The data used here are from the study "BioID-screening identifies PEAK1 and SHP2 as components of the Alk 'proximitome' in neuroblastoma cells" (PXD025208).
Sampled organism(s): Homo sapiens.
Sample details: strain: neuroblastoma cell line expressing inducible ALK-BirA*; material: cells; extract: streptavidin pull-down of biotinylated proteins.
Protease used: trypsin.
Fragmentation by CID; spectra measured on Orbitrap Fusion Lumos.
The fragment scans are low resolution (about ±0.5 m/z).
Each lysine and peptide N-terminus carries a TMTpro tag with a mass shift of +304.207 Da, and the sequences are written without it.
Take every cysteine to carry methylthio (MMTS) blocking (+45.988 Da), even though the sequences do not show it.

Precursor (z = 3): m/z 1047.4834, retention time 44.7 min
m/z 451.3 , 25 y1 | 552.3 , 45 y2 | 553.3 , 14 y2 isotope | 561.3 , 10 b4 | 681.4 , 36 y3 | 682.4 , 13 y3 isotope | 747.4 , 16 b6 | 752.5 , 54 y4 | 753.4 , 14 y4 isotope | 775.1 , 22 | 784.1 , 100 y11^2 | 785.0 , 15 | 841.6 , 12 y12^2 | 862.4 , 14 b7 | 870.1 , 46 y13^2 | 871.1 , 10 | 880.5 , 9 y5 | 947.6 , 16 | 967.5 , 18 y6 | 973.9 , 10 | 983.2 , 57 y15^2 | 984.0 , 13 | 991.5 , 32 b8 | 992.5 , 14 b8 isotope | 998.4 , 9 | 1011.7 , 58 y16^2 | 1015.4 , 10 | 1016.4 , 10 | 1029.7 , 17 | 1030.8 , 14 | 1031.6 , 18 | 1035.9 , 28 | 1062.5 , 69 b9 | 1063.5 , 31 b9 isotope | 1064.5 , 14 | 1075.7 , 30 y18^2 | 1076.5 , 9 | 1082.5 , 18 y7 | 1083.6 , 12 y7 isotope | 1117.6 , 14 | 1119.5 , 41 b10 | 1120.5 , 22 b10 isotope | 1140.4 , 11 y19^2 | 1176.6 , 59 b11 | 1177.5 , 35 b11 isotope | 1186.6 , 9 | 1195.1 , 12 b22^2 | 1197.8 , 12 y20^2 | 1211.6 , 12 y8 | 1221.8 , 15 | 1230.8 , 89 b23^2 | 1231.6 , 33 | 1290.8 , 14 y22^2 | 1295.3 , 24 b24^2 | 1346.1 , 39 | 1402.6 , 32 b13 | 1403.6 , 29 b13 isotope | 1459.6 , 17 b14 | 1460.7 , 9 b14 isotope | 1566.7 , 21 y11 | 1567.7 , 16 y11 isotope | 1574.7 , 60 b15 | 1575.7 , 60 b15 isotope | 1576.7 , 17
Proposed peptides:
  GGAAGEDEAGGPEGDPEEEDSQAETK (confidence 99%)
PTMs: only the fixed ones | Precursor error: +2.7 ppm | Matched intensity: 79% | Backbone bonds with an ion: 18 of 25 | Protein match: Transforming acidic coiled-coil-containing protein 1 (TACC1, O75410) | Residues: 24-49 | Species: Homo sapiens | Order not shown by the fragments: G1-A4, G5-E6, P12-E13, P16-E18